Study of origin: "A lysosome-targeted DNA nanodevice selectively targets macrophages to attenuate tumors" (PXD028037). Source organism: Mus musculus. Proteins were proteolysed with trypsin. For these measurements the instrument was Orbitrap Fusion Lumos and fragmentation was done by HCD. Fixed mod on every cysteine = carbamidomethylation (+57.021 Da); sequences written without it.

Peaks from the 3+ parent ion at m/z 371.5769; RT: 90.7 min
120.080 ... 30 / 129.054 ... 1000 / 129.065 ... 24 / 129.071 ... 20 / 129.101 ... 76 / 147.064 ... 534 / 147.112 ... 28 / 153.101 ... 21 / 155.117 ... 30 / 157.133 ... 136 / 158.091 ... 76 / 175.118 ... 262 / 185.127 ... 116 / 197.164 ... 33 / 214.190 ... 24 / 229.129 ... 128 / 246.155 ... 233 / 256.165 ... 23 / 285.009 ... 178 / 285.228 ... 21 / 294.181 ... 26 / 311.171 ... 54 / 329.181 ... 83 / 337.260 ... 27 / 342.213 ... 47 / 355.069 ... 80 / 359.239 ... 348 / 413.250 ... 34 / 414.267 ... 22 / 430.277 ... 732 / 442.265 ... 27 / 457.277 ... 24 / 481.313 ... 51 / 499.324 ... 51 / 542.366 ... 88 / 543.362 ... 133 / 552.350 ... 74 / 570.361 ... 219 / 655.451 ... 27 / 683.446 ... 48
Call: KLLGSALALAR - confident, 99%
Calculated monoisotopic mass: 1111.7077 Da
Error: +1.0 ppm
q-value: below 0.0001
Protein: NADPH oxidase 2 (Cybb, Q61093)
Location: 44-54
Residues whose order the peaks leave open: K1-S5
What each peak is: {"internal AL-CO": 157.133, "y1-NH3": 158.091, "y1": 175.118, "internal AL": 185.127, "a2": 214.190, "y2-NH3": 229.129, "y2": 246.155, "internal ALA": 256.165, "internal LGSA": 329.181, "b3-H2O": 337.260, "y3-NH3": 342.213, "y3": 359.239, "y4-NH3": 413.250, "y4": 430.277, "b5-H2O": 481.313, "b5": 499.324, "a6": 542.366, "y5": 543.362, "b6-H2O": 552.350, "b6": 570.361, "a7": 655.451, "b7": 683.446}